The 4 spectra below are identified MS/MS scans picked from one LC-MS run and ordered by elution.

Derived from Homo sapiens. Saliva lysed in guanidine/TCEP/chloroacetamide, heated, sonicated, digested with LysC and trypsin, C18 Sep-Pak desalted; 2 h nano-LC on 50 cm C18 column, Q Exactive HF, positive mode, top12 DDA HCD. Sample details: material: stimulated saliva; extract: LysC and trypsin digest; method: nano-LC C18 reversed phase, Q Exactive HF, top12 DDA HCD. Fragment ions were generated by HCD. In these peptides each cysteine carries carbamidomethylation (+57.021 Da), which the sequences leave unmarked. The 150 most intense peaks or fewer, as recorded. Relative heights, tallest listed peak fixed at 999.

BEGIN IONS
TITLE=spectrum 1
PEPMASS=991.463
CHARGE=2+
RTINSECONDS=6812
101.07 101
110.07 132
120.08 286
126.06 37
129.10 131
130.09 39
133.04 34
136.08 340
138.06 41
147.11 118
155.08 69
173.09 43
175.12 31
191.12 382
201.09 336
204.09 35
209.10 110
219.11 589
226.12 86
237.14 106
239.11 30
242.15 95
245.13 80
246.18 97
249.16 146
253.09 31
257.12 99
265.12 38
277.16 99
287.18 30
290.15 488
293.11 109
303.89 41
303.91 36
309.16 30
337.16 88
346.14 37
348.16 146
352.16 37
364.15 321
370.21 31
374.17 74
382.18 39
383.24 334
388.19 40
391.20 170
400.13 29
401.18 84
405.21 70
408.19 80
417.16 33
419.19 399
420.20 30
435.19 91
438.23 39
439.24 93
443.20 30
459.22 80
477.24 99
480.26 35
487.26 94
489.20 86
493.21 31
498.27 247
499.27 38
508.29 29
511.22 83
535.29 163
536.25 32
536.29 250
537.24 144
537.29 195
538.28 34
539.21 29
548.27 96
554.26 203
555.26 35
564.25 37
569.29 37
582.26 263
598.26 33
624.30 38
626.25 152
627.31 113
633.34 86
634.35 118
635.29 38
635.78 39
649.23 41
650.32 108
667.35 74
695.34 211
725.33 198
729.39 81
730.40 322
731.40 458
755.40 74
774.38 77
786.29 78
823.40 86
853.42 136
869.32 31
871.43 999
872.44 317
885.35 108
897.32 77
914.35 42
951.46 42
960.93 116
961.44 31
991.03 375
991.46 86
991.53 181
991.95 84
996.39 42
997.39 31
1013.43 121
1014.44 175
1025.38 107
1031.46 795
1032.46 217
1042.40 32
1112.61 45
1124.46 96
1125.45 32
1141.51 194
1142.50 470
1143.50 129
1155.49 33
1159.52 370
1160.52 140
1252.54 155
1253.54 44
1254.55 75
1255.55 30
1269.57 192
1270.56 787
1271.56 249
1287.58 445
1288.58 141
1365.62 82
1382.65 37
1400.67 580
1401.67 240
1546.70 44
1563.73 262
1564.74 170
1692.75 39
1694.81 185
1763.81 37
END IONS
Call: AFAQ[Deamidated]YLQQCPFEDHVK 0.99
Interpreted peaks: 147.11 = y_1; 246.18 = y_2; 383.24 = y_3; 498.27 = y_4; 627.31 = y_5; 774.38 = y_6; 871.43 = y_7; 1031.46 = y_8; 1159.52 = y_9; 1287.58 = y_10; 1400.67 = y_11; 1563.73 = y_12; 1763.81 = y_14; 219.11 = b_2; 290.15 = b_3; 419.19 = b_4; 582.26 = b_5; 695.34 = b_6; 823.40 = b_7; 951.46 = b_8; 129.10 = y_1-H2O; 130.09 = y_1-NH3; 480.26 = y_4-H2O; 853.42 = y_7-H2O; 1014.44 = y_8-NH3; 1141.51 = y_9-H2O; 1142.50 = y_9-NH3; 1269.57 = y_10-H2O; 1270.56 = y_10-NH3; 635.29 = y_10-H2O++; 635.78 = y_10-NH3++; 1382.65 = y_11-H2O; 1546.70 = y_12-NH3; 401.18 = b_4-H2O; 564.25 = b_5-H2O; 191.12 = a_2; 391.20 = a_4; 554.26 = a_5; 667.35 = a_6; 991.46 = parent++; 173.09 = internal-AQ[Deamidated]-CO; 201.09 = internal-AQ[Deamidated]; 237.14 = internal-HV; 242.15 = internal-LQ; 245.13 = internal-PF; 249.16 = internal-YL-CO; 253.09 = internal-DH; 257.12 = internal-QQ; 265.12 = internal-Q[Deamidated]Y-CO; 277.16 = internal-YL; 293.11 = internal-Q[Deamidated]Y; 348.16 = internal-FAQ[Deamidated]; 352.16 = internal-DHV; 364.15 = internal-AQ[Deamidated]Y; 370.21 = internal-LQQ; 374.17 = internal-PFE; 405.21 = internal-YLQ; 417.16 = internal-QQC; 477.24 = internal-AQ[Deamidated]YL; 489.20 = internal-PFED; 511.22 = internal-FAQ[Deamidated]Y; 626.25 = internal-PFEDH; 725.33 = internal-PFEDHV; 101.07 = imm. Q; 110.07 = imm. H; 120.08 = imm. F; 133.04 = imm. C(cam); 136.08 = imm. Y; 420.20 = b_4 isotope; 499.27 = y_4 isotope; 555.26 = a_5 isotope; 872.44 = y_7 isotope; 1032.46 = y_8 isotope; 1143.50 = y_9-NH3 isotope; 1160.52 = y_9 isotope; 1271.56 = y_10-NH3 isotope; 1288.58 = y_10 isotope; 1401.67 = y_11 isotope; 1564.74 = y_12 isotope

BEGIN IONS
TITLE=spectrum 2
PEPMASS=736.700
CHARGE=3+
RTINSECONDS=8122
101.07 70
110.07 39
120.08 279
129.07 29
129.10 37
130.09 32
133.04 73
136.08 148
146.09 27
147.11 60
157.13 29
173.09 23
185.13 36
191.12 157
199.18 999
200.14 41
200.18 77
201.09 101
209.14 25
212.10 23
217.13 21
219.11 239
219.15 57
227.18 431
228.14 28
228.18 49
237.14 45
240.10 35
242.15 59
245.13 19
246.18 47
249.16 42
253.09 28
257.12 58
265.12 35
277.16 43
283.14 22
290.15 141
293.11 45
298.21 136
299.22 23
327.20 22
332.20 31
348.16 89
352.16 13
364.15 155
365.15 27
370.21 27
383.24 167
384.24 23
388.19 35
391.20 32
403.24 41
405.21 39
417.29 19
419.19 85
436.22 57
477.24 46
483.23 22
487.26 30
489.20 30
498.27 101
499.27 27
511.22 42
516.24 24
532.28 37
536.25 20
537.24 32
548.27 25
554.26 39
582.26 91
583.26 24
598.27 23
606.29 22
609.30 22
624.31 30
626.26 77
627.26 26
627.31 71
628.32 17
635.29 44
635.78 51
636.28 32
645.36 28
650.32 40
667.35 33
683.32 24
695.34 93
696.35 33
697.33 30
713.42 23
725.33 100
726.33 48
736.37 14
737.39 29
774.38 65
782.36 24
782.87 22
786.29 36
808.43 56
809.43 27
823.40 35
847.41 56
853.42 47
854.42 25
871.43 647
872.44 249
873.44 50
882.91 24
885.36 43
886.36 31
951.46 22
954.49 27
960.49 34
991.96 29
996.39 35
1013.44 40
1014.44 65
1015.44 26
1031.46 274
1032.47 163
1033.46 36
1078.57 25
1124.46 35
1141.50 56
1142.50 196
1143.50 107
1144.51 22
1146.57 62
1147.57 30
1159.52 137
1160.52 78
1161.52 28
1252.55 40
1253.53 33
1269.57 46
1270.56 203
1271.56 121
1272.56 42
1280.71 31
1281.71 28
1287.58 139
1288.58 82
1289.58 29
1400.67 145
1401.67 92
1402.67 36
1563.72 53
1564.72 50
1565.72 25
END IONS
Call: LIAFAQ[Deamidated]YLQQCPFEDHVK 0.99
Interpreted peaks: 147.11 = y_1; 246.18 = y_2; 383.24 = y_3; 498.27 = y_4; 627.31 = y_5; 774.38 = y_6; 871.43 = y_7; 436.22 = y_7++; 1031.46 = y_8; 516.24 = y_8++; 1159.52 = y_9; 1287.58 = y_10; 1400.67 = y_11; 1563.72 = y_12; 782.36 = y_12++; 227.18 = b_2; 298.21 = b_3; 645.36 = b_6; 808.43 = b_7; 129.10 = y_1-H2O; 130.09 = y_1-NH3; 609.30 = y_5-H2O; 853.42 = y_7-H2O; 1014.44 = y_8-NH3; 1141.50 = y_9-H2O; 1142.50 = y_9-NH3; 1269.57 = y_10-H2O; 1270.56 = y_10-NH3; 635.29 = y_10-H2O++; 635.78 = y_10-NH3++; 199.18 = a_2; 157.13 = internal-IA-CO; 173.09 = internal-AQ[Deamidated]-CO; 185.13 = internal-IA; 191.12 = internal-AF-CO; 201.09 = internal-AQ[Deamidated]; 209.14 = internal-HV-CO; 217.13 = internal-PF-CO; 219.11 = internal-AF; 237.14 = internal-HV; 242.15 = internal-LQ; 245.13 = internal-PF; 249.16 = internal-YL-CO; 253.09 = internal-DH; 257.12 = internal-QQ; 265.12 = internal-Q[Deamidated]Y-CO; 277.16 = internal-YL; 290.15 = internal-AFA; 293.11 = internal-Q[Deamidated]Y; 332.20 = internal-IAF; 348.16 = internal-FAQ[Deamidated]; 352.16 = internal-DHV; 364.15 = internal-AQ[Deamidated]Y; 370.21 = internal-LQQ; 403.24 = internal-IAFA; 405.21 = internal-YLQ; 419.19 = internal-AFAQ[Deamidated]; 477.24 = internal-AQ[Deamidated]YL; 489.20 = internal-PFED; 511.22 = internal-FAQ[Deamidated]Y; 626.26 = internal-PFEDH; 725.33 = internal-PFEDHV; 101.07 = imm. Q; 110.07 = imm. H; 120.08 = imm. F; 133.04 = imm. C(cam); 136.08 = imm. Y; 200.18 = a_2 isotope; 228.18 = b_2 isotope; 299.22 = b_3 isotope; 365.15 = internal-AQ[Deamidated]Y isotope; 384.24 = y_3 isotope; 499.27 = y_4 isotope; 627.26 = internal-PFEDH isotope; 628.32 = y_5 isotope; 636.28 = y_10-NH3++ isotope; 726.33 = internal-PFEDHV isotope; 782.87 = y_12++ isotope; 809.43 = b_7 isotope; 854.42 = y_7-H2O isotope; 872.44 = y_7 isotope; 873.44 = y_7 2nd isotope; 1015.44 = y_8-NH3 isotope; 1032.47 = y_8 isotope; 1033.46 = y_8 2nd isotope; 1143.50 = y_9-NH3 isotope; 1144.51 = y_9-NH3 2nd isotope; 1160.52 = y_9 isotope; 1161.52 = y_9 2nd isotope; 1271.56 = y_10-NH3 isotope; 1272.56 = y_10-NH3 2nd isotope; 1288.58 = y_10 isotope; 1289.58 = y_10 2nd isotope; 1401.67 = y_11 isotope; 1402.67 = y_11 2nd isotope; 1564.72 = y_12 isotope; 1565.72 = y_12 2nd isotope

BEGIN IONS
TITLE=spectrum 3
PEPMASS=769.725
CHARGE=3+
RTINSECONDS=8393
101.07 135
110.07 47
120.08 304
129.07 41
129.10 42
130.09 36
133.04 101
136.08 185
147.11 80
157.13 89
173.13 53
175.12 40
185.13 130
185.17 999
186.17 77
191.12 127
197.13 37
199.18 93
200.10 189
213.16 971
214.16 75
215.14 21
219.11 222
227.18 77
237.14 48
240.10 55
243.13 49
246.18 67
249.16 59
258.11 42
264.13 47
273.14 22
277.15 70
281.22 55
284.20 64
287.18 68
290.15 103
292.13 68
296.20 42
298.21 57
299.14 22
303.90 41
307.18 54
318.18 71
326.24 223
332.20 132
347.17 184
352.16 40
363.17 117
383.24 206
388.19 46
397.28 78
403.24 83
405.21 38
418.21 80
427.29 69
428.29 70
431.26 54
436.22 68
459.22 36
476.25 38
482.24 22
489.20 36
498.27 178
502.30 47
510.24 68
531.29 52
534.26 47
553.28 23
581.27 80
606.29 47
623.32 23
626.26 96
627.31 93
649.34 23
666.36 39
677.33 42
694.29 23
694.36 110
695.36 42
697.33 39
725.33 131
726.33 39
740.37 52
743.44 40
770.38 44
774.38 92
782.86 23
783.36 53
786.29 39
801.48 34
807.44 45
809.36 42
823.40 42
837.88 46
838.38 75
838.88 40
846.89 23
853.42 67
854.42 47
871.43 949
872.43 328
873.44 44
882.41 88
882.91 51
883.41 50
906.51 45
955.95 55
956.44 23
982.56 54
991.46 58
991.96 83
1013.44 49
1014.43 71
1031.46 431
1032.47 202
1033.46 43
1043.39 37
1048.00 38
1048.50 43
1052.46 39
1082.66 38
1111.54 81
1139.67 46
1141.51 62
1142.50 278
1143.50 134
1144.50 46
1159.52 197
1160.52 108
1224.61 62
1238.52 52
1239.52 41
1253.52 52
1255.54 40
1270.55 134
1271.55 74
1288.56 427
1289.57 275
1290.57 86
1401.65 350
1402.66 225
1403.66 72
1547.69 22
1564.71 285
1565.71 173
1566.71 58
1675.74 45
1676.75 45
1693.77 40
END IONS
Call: VLIAFAQYLQ[Deamidated]QCPFEDHVK 0.99
Interpreted peaks: 147.11 = y_1; 246.18 = y_2; 383.24 = y_3; 498.27 = y_4; 627.31 = y_5; 774.38 = y_6; 871.43 = y_7; 436.22 = y_7++; 1031.46 = y_8; 1159.52 = y_9; 1288.56 = y_10; 1401.65 = y_11; 1564.71 = y_12; 782.86 = y_12++; 846.89 = y_13++; 882.41 = y_14++; 955.95 = y_15++; 991.46 = y_16++; 1048.00 = y_17++; 213.16 = b_2; 326.24 = b_3; 397.28 = b_4; 743.44 = b_7; 906.51 = b_8; 129.10 = y_1-H2O; 130.09 = y_1-NH3; 853.42 = y_7-H2O; 1014.43 = y_8-NH3; 1141.51 = y_9-H2O; 1142.50 = y_9-NH3; 1270.55 = y_10-H2O; 1547.69 = y_12-NH3; 1675.74 = y_13-NH3; 837.88 = y_13-H2O++; 838.38 = y_13-NH3++; 185.17 = a_2; 157.13 = internal-IA-CO; 185.13 = internal-IA; 191.12 = internal-AF-CO; 199.18 = internal-LI-CO; 200.10 = internal-AQ; 215.14 = internal-LQ[Deamidated]-CO; 219.11 = internal-AF; 227.18 = internal-LI; 237.14 = internal-HV; 243.13 = internal-LQ[Deamidated]; 249.16 = internal-YL-CO; 258.11 = internal-Q[Deamidated]Q; 264.13 = internal-QY-CO; 277.15 = internal-YL; 290.15 = internal-AFA; 292.13 = internal-QY; 298.21 = internal-LIA; 332.20 = internal-IAF; 347.17 = internal-FAQ; 352.16 = internal-DHV; 363.17 = internal-AQY; 403.24 = internal-IAFA; 405.21 = internal-QYL; 418.21 = internal-AFAQ; 476.25 = internal-AQYL; 489.20 = internal-PFED; 510.24 = internal-FAQY; 534.26 = internal-QYLQ[Deamidated]; 626.26 = internal-PFEDH; 725.33 = internal-PFEDHV; 101.07 = imm. Q; 110.07 = imm. H; 120.08 = imm. F; 133.04 = imm. C(cam); 136.08 = imm. Y; 186.17 = a_2 isotope; 214.16 = b_2 isotope; 726.33 = internal-PFEDHV isotope; 838.88 = y_13-NH3++ isotope; 854.42 = y_7-H2O isotope; 872.43 = y_7 isotope; 873.44 = y_7 2nd isotope; 991.96 = y_16++ isotope; 1032.47 = y_8 isotope; 1033.46 = y_8 2nd isotope; 1048.50 = y_17++ isotope; 1143.50 = y_9-NH3 isotope; 1144.50 = y_9-NH3 2nd isotope; 1160.52 = y_9 isotope; 1271.55 = y_10-H2O isotope; 1289.57 = y_10 isotope; 1290.57 = y_10 2nd isotope; 1402.66 = y_11 isotope; 1403.66 = y_11 2nd isotope; 1565.71 = y_12 isotope; 1566.71 = y_12 2nd isotope; 1676.75 = y_13-NH3 isotope

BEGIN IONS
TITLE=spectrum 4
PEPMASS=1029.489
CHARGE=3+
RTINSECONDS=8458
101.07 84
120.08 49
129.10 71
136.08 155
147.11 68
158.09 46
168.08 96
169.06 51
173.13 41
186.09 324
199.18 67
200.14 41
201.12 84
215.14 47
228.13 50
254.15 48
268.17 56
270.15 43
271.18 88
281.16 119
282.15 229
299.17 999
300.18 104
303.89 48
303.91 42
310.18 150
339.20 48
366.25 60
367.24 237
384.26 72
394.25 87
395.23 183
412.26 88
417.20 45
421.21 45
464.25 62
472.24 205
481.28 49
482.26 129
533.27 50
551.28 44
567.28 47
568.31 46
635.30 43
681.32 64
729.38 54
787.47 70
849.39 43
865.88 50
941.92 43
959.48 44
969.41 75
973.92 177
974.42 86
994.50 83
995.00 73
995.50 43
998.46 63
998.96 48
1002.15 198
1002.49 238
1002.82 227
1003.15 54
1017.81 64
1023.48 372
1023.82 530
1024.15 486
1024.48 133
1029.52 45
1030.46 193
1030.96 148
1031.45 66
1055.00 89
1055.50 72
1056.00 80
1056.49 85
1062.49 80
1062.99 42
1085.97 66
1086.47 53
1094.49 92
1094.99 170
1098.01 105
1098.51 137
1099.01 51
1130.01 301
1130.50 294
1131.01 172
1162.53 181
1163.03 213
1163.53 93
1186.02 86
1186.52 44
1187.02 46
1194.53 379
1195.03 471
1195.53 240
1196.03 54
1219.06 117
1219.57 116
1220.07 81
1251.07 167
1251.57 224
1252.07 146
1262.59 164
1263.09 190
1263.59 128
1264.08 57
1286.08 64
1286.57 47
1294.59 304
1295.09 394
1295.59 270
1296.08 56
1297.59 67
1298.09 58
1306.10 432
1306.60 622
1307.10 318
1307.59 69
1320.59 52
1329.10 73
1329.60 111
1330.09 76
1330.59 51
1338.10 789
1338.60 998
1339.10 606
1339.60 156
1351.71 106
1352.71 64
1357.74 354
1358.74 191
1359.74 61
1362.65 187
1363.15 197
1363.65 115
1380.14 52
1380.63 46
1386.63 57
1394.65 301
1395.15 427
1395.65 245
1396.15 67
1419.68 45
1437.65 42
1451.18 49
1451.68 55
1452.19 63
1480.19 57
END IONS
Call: QGLISSIEAQLSELRSEM[Oxidation]ECQNQEYK 0.99
Interpreted peaks: 147.11 = y_1; 310.18 = y_2; 567.28 = y_4; 681.32 = y_5; 969.41 = y_7; 865.88 = y_13++; 973.92 = y_15++; 1094.49 = y_17++; 1130.01 = y_18++; 1194.53 = y_19++; 1251.07 = y_20++; 1294.59 = y_21++; 1338.10 = y_22++; 1394.65 = y_23++; 1451.18 = y_24++; 186.09 = b_2; 299.17 = b_3; 412.26 = b_4; 129.10 = y_1-H2O; 421.21 = y_3-H2O; 941.92 = y_15-CH4SO++; 1062.49 = y_17-CH4SO++; 1085.97 = y_17-NH3++; 1098.01 = y_18-CH4SO++; 1162.53 = y_19-CH4SO++; 1186.02 = y_19-NH3++; 1219.06 = y_20-CH4SO++; 1262.59 = y_21-CH4SO++; 1286.08 = y_21-NH3++; 1306.10 = y_22-CH4SO++; 1329.10 = y_22-H2O++; 1362.65 = y_23-CH4SO++; 168.08 = b_2-H2O; 169.06 = b_2-NH3; 281.16 = b_3-H2O; 282.15 = b_3-NH3; 394.25 = b_4-H2O; 395.23 = b_4-NH3; 481.28 = b_5-H2O; 482.26 = b_5-NH3; 568.31 = b_6-H2O; 1380.14 = b_24-H2O++; 101.07 = a_1; 158.09 = a_2; 271.18 = a_3; 384.26 = a_4; 1023.48 = parent-H2O+++; 173.13 = internal-IS-CO; 201.12 = internal-IS; 417.20 = internal-SSIE; 136.08 = imm. Y; 300.18 = b_3 isotope; 974.42 = y_15++ isotope; 1023.82 = parent-H2O+++ isotope; 1024.15 = parent-H2O+++ 2nd isotope; 1024.48 = parent-H2O+++ 3rd isotope; 1062.99 = y_17-CH4SO++ isotope; 1086.47 = y_17-NH3++ isotope; 1094.99 = y_17++ isotope; 1098.51 = y_18-CH4SO++ isotope; 1099.01 = y_18-CH4SO++ 2nd isotope; 1163.03 = y_19-CH4SO++ isotope; 1163.53 = y_19-CH4SO++ 2nd isotope; 1186.52 = y_19-NH3++ isotope; 1187.02 = y_19-NH3++ 2nd isotope; 1195.03 = y_19++ isotope; 1195.53 = y_19++ 2nd isotope; 1196.03 = y_19++ 3rd isotope; 1219.57 = y_20-CH4SO++ isotope; 1220.07 = y_20-CH4SO++ 2nd isotope; 1251.57 = y_20++ isotope; 1252.07 = y_20++ 2nd isotope; 1263.09 = y_21-CH4SO++ isotope; 1263.59 = y_21-CH4SO++ 2nd isotope; 1286.57 = y_21-NH3++ isotope; 1295.09 = y_21++ isotope; 1295.59 = y_21++ 2nd isotope; 1296.08 = y_21++ 3rd isotope; 1306.60 = y_22-CH4SO++ isotope; 1307.10 = y_22-CH4SO++ 2nd isotope; 1329.60 = y_22-H2O++ isotope; 1330.09 = y_22-H2O++ 2nd isotope; 1330.59 = y_22-H2O++ 3rd isotope; 1338.60 = y_22++ isotope; 1339.10 = y_22++ 2nd isotope; 1339.60 = y_22++ 3rd isotope; 1363.15 = y_23-CH4SO++ isotope; 1363.65 = y_23-CH4SO++ 2nd isotope; 1380.63 = b_24-H2O++ isotope; 1395.15 = y_23++ isotope; 1395.65 = y_23++ 2nd isotope; 1396.15 = y_23++ 3rd isotope; 1451.68 = y_24++ isotope; 1452.19 = y_24++ 2nd isotope